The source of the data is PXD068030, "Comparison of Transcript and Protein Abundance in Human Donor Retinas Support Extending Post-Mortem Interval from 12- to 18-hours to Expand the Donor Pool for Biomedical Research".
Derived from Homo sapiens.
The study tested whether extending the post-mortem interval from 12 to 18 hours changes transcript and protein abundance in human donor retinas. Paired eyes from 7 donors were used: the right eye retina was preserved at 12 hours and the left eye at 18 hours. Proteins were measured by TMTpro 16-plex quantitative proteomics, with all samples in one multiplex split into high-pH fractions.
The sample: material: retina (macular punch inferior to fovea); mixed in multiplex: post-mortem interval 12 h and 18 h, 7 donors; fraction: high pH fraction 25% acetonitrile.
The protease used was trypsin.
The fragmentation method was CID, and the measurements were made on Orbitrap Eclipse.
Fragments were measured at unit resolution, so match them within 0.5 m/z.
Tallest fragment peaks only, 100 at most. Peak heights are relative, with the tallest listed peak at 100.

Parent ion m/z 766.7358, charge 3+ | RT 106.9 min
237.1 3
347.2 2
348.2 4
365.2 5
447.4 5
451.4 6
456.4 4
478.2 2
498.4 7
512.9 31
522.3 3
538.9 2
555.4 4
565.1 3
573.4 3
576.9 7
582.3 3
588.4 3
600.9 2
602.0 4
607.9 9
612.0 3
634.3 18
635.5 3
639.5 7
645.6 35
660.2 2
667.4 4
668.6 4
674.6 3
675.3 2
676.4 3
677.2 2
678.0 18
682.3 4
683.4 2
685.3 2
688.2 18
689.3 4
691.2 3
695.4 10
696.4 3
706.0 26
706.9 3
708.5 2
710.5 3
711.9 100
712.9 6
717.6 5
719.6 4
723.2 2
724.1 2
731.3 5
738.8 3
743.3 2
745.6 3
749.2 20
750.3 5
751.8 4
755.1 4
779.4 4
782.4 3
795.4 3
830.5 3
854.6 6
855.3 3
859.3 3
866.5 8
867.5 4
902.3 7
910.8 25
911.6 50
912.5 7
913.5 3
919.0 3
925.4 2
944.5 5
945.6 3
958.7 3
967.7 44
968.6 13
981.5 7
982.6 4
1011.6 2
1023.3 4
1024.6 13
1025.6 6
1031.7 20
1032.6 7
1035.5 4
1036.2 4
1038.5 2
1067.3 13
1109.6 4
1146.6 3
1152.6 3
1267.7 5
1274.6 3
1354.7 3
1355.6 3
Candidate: (+304.21)-NYISEIQDSPQQLLQAF
Match probability: 99%
Mods: a TMTpro tag on the N-terminus
Theoretical neutral mass: 2297.1864 Da
Precursor mass error: -0.4 ppm
Source protein: Cytoplasmic dynein 2 heavy chain 1 (DYNC2H1, Q8NCM8)
Protein positions: 405-421
Organism: Homo sapiens
Specificity: one end was not made by the enzyme
Ion assignments:
237.1	y2
365.2	y3
478.2	y4
512.9	b6++
582.3	b2
634.3	b8++
678.0	b9++
695.4	b3
696.4	b3 M+1
719.6	y6
782.4	b4
910.8	b13++
911.6	b5
912.5	b5 M+1
944.5	y8
945.6	y8 M+1
967.7	b14++
1024.6	b6
1025.6	b6 M+1
1031.7	y9 or b15++
1067.3	b16++
1146.6	y10
1152.6	b7
1267.7	b8
1274.6	y11
1354.7	b9
1355.6	b9 M+1